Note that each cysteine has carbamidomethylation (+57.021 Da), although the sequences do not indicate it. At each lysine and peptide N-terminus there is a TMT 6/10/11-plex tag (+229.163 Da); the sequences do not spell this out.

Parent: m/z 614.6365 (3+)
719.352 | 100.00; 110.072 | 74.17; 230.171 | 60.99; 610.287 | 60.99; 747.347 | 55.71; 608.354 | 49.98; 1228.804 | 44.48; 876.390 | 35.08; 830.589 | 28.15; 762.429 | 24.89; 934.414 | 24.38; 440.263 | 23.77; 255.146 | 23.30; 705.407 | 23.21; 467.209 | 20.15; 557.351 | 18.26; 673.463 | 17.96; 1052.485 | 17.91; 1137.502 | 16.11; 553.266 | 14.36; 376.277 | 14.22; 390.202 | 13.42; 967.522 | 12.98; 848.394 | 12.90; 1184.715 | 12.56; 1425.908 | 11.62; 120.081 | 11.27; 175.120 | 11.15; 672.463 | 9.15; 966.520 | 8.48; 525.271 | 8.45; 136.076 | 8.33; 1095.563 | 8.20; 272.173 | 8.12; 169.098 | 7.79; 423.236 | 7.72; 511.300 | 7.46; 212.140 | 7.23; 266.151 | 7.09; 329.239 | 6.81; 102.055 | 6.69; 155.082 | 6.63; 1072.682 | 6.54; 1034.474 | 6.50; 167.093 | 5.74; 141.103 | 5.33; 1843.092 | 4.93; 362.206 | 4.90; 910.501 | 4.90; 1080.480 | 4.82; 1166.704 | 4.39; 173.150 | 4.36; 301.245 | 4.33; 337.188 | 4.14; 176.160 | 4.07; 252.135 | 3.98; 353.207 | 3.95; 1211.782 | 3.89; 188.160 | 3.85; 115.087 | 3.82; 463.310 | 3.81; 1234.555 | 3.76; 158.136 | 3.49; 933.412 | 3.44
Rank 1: CYGHEGFGPPAPAPR 99%
Modifications: only the fixed ones; Monoisotopic mass: 1840.8882 Da; Precursor mass error: -0.3 ppm; Share of listed intensity explained: 74%; Backbone bonds with an ion: 13 of 14; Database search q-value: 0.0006; Protein's organism: Homo sapiens; Observed mass: 1840.888 Da; Order not fixed by the main ion series: P12-A13
What each peak is: a4 at 719.352 | imm H at 110.072 | tag ion at 230.171 | b3 at 610.287 | b4 at 747.347 | y6 at 608.354 | b5 at 876.390 | y8 at 762.429 | y4 at 440.263 | y2-NH3 at 255.146 | y7 at 705.407 | b6++ at 467.209 | a7 at 1052.485 | b8 at 1137.502 | b2 at 553.266 | b1 at 390.202 | a5 at 848.394 | imm F at 120.081 | y1 at 175.120 | y10 at 966.520 | a2 at 525.271 | imm Y at 136.076 | y11 at 1095.563 | y2 at 272.173 | int PA at 169.098 | y4-NH3 at 423.236 | y5 at 511.300 | int PPA at 266.151 | imm E at 102.055 | int GP at 155.082 | int PA-CO at 141.103 | a1 at 362.206 | b7 at 1080.480 | int PAPA at 337.188 | int GPP at 252.135 | y7++ at 353.207 | b9 at 1234.555 | b6 at 933.412

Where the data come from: Species: Homo sapiens. The sample: strain: iPSC line with NKX2-1 GFP and SFTPC tdTomato reporters; material: iPSC-derived alveolar epithelial type 2 cells; genotype: doxycycline-inducible KRAS G12D in AAVS1; extract: whole proteome; tmt mix: doxycycline vs vehicle. The digestion used trypsin. The data come from Q Exactive HF-X. Processing: isotope clusters collapsed and converted to charge 1; other peaks left as measured.